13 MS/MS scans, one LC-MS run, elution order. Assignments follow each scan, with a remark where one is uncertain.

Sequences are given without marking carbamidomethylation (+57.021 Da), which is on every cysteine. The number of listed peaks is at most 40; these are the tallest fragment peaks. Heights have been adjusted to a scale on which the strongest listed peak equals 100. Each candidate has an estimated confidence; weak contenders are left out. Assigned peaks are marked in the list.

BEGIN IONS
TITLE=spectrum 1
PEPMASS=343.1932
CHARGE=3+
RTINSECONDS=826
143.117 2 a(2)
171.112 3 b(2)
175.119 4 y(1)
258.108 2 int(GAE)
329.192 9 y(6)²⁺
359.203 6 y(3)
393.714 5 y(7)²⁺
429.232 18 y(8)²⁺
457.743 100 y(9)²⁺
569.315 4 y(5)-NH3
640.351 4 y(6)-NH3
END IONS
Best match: LGAEAARPSR, very strong
Modifications: none
Elemental formula: C42H74N16O14
Calculated monoisotopic mass: 1026.5570 Da
Mass error: +0.7 ppm
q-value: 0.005

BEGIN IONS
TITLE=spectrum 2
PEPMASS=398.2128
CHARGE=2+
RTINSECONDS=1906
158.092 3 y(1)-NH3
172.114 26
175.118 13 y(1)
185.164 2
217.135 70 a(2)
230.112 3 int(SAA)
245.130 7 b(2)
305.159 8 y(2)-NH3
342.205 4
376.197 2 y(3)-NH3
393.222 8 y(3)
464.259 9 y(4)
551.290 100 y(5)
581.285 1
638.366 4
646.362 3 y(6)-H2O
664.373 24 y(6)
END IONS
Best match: MLSAAFR, strong
Modifications: none
Elemental formula: C35H58N10O9S
Calculated monoisotopic mass: 794.4109 Da
Mass error: +0.2 ppm
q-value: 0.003

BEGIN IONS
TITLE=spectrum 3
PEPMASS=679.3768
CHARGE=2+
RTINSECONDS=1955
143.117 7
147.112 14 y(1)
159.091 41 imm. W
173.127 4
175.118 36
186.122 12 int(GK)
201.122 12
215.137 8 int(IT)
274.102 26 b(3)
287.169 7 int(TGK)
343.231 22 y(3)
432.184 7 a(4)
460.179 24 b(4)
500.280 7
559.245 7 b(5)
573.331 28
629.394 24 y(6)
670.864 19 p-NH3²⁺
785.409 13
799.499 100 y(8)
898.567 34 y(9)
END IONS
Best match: SGEWVGITGKPVK, strong
Modifications: none
Elemental formula: C62H100N16O18
Calculated monoisotopic mass: 1356.7402 Da
Mass error: -0.8 ppm
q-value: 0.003

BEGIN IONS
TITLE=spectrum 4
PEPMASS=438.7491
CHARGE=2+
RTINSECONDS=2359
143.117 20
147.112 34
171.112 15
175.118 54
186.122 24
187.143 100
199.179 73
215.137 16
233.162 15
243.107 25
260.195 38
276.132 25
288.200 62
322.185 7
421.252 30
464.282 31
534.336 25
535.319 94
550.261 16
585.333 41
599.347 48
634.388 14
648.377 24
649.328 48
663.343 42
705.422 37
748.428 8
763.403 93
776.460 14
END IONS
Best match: unassigned

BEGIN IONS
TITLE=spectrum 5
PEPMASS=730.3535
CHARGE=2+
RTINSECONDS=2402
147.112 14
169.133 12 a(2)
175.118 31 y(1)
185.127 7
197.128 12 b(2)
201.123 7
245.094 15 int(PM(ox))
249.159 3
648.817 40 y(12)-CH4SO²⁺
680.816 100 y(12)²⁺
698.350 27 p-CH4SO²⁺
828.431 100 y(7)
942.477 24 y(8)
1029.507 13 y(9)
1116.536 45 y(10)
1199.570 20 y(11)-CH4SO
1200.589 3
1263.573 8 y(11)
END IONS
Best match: VPM(ox)SSNPGAWIER, very strong
Modifications: oxidation on M3
Elemental formula: C63H98N18O20S
Calculated monoisotopic mass: 1458.6925 Da
Mass error: -0.1 ppm
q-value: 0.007

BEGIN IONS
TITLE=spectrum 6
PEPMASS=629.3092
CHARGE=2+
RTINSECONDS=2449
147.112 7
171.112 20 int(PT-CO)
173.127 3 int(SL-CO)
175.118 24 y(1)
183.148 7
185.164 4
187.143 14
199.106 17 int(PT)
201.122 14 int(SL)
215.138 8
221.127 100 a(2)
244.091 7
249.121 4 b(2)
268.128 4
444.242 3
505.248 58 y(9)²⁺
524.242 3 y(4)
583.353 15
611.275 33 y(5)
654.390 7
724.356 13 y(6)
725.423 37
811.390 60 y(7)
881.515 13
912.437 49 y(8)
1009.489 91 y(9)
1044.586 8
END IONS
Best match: TFPTSLSYGER, very strong
Modifications: none
Elemental formula: C56H84N14O19
Calculated monoisotopic mass: 1256.6037 Da
Mass error: +0.1 ppm
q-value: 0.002

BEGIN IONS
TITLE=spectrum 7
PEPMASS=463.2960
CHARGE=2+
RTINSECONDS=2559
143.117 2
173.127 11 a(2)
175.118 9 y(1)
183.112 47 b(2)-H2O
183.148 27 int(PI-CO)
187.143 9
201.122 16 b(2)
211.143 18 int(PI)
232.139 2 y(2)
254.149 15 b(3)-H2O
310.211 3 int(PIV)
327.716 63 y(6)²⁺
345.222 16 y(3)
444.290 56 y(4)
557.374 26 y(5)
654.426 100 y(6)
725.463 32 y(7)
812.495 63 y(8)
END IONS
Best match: ISAPIVIGR, very strong
Modifications: none
Elemental formula: C42H76N12O11
Calculated monoisotopic mass: 924.5757 Da
Mass error: +1.9 ppm
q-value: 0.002

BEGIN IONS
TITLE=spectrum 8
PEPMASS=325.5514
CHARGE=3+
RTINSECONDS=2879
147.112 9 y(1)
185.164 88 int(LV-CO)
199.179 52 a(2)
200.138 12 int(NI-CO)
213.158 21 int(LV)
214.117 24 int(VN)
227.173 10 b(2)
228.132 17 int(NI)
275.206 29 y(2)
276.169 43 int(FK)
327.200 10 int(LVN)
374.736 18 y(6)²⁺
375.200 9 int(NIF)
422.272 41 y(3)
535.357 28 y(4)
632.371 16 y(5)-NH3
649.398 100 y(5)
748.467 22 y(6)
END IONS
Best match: LLVNIFKK, very strong
Modifications: none
Elemental formula: C48H83N11O10
Calculated monoisotopic mass: 973.6324 Da
Mass error: -0.1 ppm
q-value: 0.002

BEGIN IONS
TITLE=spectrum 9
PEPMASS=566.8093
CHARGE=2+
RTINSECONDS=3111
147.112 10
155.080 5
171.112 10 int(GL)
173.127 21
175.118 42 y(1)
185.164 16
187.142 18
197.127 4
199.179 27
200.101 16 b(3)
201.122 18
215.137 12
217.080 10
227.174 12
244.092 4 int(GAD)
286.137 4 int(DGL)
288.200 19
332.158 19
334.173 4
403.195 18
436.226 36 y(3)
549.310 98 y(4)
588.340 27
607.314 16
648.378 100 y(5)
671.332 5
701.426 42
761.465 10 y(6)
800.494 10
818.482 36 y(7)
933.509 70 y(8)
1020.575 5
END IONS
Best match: AGADGLVLFNR, very strong
Modifications: none
Elemental formula: C50H81N15O15
Calculated monoisotopic mass: 1131.6037 Da
Mass error: +0.3 ppm
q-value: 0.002

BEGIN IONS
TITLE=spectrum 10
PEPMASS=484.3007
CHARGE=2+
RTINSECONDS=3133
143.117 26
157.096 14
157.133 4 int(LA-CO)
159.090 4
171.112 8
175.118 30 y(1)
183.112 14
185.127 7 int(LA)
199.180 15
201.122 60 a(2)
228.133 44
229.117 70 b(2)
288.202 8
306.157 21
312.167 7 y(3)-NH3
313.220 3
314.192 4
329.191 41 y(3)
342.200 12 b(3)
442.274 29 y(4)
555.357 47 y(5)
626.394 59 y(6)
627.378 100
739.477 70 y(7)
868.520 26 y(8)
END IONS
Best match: VELALLPGR, very strong
Modifications: none
Elemental formula: C44H78N12O12
Calculated monoisotopic mass: 966.5862 Da
Mass error: +0.7 ppm
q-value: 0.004

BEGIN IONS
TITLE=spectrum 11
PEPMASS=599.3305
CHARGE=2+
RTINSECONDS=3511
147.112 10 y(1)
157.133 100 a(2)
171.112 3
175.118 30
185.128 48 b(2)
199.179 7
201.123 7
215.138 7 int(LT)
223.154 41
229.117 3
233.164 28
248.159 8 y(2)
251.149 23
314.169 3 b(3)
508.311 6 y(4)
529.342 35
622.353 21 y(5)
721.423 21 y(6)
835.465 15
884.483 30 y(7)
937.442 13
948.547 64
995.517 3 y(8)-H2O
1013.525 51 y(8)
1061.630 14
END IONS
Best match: AIEYVNFLTK, very strong
Modifications: none
Elemental formula: C57H88N12O16
Calculated monoisotopic mass: 1196.6441 Da
Mass error: +1.9 ppm
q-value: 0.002

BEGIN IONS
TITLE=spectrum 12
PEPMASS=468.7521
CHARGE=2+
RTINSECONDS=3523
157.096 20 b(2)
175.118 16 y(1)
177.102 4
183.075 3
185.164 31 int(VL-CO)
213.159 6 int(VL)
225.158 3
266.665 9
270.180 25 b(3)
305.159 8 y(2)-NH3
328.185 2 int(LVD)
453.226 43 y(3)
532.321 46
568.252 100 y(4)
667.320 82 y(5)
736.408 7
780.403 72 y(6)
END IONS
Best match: GVLVDMFR, strong
Modifications: none
Elemental formula: C42H69N11O11S
Calculated monoisotopic mass: 935.4899 Da
Mass error: -0.2 ppm
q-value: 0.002

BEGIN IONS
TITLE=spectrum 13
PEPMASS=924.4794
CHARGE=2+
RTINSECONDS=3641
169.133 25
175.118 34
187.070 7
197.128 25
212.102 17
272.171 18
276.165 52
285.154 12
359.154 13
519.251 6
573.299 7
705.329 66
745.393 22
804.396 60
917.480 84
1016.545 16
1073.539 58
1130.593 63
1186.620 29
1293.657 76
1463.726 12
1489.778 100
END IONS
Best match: unidentified

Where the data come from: Experimental condition: organism: Homo sapiens; material: dental calculus (archaeological); extract: SP3 protein extraction, trypsin digest. Protease for the digest: trypsin. Instrument for these spectra: Q Exactive.